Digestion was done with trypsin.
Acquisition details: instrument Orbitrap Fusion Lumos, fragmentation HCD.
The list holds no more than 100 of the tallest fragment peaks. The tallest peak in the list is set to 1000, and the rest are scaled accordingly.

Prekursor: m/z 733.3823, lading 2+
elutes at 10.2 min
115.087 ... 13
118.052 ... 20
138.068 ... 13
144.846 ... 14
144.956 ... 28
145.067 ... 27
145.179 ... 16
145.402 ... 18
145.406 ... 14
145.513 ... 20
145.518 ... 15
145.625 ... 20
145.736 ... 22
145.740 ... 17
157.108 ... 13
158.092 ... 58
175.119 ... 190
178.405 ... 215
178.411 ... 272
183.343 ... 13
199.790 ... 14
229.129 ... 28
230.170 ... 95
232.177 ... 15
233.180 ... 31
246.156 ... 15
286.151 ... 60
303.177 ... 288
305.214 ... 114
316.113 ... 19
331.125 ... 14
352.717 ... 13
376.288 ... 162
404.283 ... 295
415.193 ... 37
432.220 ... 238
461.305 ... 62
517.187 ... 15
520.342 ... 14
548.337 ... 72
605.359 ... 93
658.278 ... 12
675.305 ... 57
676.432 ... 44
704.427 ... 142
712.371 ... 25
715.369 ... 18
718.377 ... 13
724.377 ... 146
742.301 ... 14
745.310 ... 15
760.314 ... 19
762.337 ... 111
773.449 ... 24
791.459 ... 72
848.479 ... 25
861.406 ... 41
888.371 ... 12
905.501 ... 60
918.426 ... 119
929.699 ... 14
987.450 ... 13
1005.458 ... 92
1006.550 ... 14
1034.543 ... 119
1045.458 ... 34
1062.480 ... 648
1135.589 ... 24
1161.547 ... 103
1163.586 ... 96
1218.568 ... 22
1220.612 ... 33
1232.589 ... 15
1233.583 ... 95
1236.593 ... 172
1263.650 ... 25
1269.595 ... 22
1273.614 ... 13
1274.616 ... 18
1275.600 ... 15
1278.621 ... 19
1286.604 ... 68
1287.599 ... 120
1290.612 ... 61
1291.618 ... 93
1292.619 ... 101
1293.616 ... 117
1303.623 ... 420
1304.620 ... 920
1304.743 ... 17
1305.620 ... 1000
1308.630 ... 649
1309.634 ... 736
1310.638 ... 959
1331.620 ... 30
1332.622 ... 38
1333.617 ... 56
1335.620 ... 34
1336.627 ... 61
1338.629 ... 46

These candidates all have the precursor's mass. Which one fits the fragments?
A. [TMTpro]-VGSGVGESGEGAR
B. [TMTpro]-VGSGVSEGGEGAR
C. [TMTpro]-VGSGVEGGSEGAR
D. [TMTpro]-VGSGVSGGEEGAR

(D)

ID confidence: 99%
Peak identities: 1062.480 y12, 404.283 b1, 303.177 y3, 432.220 y4, 175.119 y1, 376.288 a1, 724.377 parent-H2O++, 704.427 b5, 918.426 y10, 1034.543 b9, 305.214 cleaved tag, 762.337 y8, 1163.586 b10, 605.359 b4, 1005.458 y11, 548.337 b3, 791.459 b6, 461.305 b2, 905.501 b8, 286.151 y3-NH3, 158.092 y1-NH3, 675.305 y7, 676.432 a5, 861.406 y9, 415.193 y4-NH3, 1045.458 y12-NH3, 1220.612 b11, 229.129 y2-NH3, 848.479 b7, 1135.589 a10, 773.449 b6-H2O, 316.113 int GEE, 246.156 y2, 745.310 y8-NH3, 1006.550 a9, 520.342 a3, 331.125 int SGGE, 987.450 y11-H2O, 157.108 y1-H2O, 658.278 y7-NH3